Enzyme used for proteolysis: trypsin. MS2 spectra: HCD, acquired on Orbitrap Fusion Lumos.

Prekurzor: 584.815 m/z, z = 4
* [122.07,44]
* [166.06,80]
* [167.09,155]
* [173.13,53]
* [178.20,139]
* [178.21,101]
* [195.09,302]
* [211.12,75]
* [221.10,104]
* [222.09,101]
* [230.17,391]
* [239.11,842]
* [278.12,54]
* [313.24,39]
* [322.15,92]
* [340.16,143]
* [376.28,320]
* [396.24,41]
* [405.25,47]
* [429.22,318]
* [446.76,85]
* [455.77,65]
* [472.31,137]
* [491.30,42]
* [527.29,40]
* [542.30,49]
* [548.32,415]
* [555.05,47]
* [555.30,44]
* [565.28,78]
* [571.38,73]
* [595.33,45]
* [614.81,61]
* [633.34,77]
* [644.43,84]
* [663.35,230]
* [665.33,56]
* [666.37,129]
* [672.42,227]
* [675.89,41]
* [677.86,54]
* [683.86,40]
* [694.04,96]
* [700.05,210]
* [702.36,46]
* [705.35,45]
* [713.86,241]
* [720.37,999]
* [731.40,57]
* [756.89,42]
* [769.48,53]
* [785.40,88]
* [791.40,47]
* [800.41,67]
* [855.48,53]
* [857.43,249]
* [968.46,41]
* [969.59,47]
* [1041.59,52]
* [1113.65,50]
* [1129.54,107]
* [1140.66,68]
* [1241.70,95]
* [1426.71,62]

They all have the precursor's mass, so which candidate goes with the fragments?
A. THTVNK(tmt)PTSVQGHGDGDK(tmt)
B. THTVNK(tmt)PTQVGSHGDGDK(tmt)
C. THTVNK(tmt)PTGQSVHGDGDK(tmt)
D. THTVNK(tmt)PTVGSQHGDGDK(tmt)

Option: D; peptide: THTVNK(tmt)PTVGSQHGDGDK(tmt).

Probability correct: 0.99
Ion assignments:
ion	m/z
int(HG-CO)	167.09
int(HG)	195.09
a2	211.12
b2-H2O	221.10
cleaved tag	230.17
b2	239.11
b3-H2O	322.15
b3	340.16
y1	376.28
y6^2	429.22
b6-H2O^2	446.76
b6^2	455.77
int(NK(tmt))	472.31
y2	491.30
y3	548.32
y9^2	565.28
int(VNK(tmt))	571.38
y13^3	595.33
y10^2	614.81
y14^3	633.34
y4	663.35
y11^2	665.33
y15^3	666.37
int(TVNK(tmt))	672.42
y16^3	700.05
y5-H2O	702.36
y12-NH3^2	705.35
y12^2	713.86
y5	720.37
b12-H2O^2	731.40
y6	857.43
y7-NH3	968.46
y9	1129.54
y12	1426.71